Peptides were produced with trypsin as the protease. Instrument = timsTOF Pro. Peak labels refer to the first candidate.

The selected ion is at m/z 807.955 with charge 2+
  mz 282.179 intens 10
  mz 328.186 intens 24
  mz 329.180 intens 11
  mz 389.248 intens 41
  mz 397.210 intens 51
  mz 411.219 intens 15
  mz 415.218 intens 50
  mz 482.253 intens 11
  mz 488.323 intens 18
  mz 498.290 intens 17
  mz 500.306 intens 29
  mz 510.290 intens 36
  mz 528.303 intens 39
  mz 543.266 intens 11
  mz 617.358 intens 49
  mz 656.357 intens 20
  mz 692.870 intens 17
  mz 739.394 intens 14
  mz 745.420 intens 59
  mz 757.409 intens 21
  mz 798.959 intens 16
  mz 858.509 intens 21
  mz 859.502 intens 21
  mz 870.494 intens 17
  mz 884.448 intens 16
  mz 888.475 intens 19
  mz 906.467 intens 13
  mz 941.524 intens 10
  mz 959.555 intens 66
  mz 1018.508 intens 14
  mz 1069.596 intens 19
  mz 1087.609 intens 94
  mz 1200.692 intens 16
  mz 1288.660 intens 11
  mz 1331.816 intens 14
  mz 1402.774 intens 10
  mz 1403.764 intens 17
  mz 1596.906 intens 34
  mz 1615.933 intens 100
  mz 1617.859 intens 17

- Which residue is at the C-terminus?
  Arginine, written R.

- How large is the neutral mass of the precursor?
  It comes to 1613.895 Da, via (m/z − 1.00728) × 2.

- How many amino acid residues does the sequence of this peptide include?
  Its length is 14 residues.

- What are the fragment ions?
  - 328.186: b3
- 329.180: internal SIQ
- 389.248: y3
- 397.210: b4-H2O
- 415.218: b4
- 488.323: y4
- 500.306: a5
- 510.290: b5-H2O
- 528.303: b5
- 617.358: y5
- 656.357: b6
- 692.870: y12-H2O++
- 739.394: b7-H2O
- 745.420: y6
- 757.409: b7
- 798.959: precursor-H2O++
- 858.509: y7
- 870.494: b8
- 959.555: y8
- 1069.596: y9-H2O
- 1087.609: y9
- 1200.692: y10
- 1402.774: y12

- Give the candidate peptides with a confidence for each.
  VIDSIQTLQEVTLR, 99%

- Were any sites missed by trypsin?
  Zero.